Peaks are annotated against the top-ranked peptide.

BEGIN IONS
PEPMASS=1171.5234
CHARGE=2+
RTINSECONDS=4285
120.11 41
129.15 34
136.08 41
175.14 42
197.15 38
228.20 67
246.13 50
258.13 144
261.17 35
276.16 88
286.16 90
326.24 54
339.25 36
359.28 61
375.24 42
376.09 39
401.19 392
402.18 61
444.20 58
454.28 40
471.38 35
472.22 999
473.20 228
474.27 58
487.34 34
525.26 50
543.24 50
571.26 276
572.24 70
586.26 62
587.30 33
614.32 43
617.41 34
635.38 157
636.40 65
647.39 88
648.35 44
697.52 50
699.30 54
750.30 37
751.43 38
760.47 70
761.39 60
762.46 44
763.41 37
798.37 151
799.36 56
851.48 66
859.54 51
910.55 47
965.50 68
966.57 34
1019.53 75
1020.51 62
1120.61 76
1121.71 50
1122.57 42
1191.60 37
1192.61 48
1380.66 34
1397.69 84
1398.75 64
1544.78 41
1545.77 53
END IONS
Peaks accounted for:
imm F: 120.11
y1-18: 129.15
imm Y: 136.08
b2-18: 197.15
a3: 258.13
y2: 276.16
b3: 286.16
y3: 375.24
b4: 401.19
b4 isotope: 402.18
a5: 444.20
b5 or y4: 472.22
a6: 543.24
b6: 571.26
b6 isotope: 572.24
y5-18: 617.41
y5: 635.38
y5 isotope: 636.40
b7: 699.30
y6: 750.30
b8: 798.37
b8 isotope: 799.36
y7: 851.48
y8: 965.50
y8 isotope: 966.57
y13-17: 1380.66
y13: 1397.69
y13 isotope: 1398.75
y14: 1544.78
Potential peptides:
- C(+39.99)AADAVQVFGGNGFNTDYPVEK	weak, 45%

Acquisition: The sample was sourced from Exaiptasia diaphana. Recorded for this sample: material: host tissue fraction (symbionts removed). Digestion of the proteins employed trypsin. Setup: Orbitrap Fusion Lumos, HCD. Low-resolution MS/MS; allow 0.5 m/z on fragment masses.